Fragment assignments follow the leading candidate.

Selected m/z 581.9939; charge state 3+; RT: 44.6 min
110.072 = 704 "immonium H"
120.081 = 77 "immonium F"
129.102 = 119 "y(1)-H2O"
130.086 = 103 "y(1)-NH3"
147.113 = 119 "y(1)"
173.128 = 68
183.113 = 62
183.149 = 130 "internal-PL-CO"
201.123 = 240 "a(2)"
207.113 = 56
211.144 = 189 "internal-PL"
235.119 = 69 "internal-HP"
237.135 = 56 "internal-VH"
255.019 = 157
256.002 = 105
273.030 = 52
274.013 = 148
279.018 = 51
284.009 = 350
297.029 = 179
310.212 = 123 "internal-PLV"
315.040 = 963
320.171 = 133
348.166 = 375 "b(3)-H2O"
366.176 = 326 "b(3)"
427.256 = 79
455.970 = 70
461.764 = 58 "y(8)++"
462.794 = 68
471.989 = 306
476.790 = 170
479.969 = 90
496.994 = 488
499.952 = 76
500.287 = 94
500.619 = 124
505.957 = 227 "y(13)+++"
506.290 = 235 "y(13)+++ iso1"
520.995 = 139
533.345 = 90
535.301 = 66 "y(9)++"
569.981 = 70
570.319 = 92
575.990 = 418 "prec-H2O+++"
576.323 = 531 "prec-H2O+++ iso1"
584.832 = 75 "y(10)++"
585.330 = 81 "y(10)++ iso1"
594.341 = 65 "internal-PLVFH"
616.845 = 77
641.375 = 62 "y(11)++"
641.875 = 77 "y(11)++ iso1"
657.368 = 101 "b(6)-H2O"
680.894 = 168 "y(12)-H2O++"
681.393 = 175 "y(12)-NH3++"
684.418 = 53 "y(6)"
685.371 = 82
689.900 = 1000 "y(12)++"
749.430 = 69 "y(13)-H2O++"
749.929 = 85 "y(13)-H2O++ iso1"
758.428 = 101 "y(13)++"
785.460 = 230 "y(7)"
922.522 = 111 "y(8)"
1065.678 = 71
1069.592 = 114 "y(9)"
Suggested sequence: EVHPLVFHTNRGPIK
Reliability: 0.99
PTMs: none; Formula: C80H126N24O20; Calculated mass: 1742.9580 Da; Mass error: +1.1 ppm; Share of listed intensity explained: 60%; Bond coverage: 9 of 14; From protein: GTP-binding nuclear protein Ran (RAN, P62826); Species: Homo sapiens; Order not fixed by the main ion series: E1-V2, N10-I14

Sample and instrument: Sample species: Homo sapiens. MS2 fragmentation method: HCD.